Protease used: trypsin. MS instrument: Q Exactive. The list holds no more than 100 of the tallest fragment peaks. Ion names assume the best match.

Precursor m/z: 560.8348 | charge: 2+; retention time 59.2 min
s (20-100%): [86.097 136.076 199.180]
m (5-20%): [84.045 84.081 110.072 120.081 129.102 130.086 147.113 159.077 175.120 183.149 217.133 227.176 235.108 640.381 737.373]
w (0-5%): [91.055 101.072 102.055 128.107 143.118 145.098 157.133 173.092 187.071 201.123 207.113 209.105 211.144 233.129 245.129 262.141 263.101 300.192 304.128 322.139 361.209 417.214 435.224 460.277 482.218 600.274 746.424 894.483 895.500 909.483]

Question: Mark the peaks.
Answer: 84.081 (K-NH3 immonium), 86.097 (L/I immonium), 129.102 (y1-H2O), 130.086 (y1-NH3), 136.076 (Y immonium), 147.113 (y1), 199.180 (a2), 201.123 (internal-SI), 207.113 (internal-AY-CO), 227.176 (b2), 235.108 (internal-AY), 262.141 (y2), 300.192 (internal-SIV), 304.128 (internal-AYS-H2O), 322.139 (internal-AYS), 361.209 (y3), 435.224 (internal-IAYS), 460.277 (y4)

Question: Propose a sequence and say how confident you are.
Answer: LIAYSIVVDK [99%]